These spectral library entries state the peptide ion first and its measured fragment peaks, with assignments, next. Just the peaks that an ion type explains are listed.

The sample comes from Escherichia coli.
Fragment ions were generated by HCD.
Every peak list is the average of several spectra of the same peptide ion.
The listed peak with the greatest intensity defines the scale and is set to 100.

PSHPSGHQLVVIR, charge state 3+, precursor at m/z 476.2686
101.071  12 <immonium Q>
110.072  100 <immonium H>
157.097  10 <a_2>
167.093  4 <internal GH-CO>
175.119  25 <y_1>
185.092  7 <b_2>
195.088  5 <internal GH>
197.103  4 <internal SH-CO>
225.098  17 <internal SH>
235.119  7 <internal HP>
271.176  4 <y_2-NH3>
288.203  7 <y_2>
304.141  10 <b_3-H2O>
387.271  15 <y_3>
414.691  4 <b_8++>
486.340  24 <y_4>
507.231  5 <internal PSGHQ>
553.327  13 <y_10++>
599.424  26 <y_5>
700.316  7 <b_7>
727.483  16 <y_6>
1008.594  5 <y_9>
1105.646  6 <y_10>
ID confidence: 99%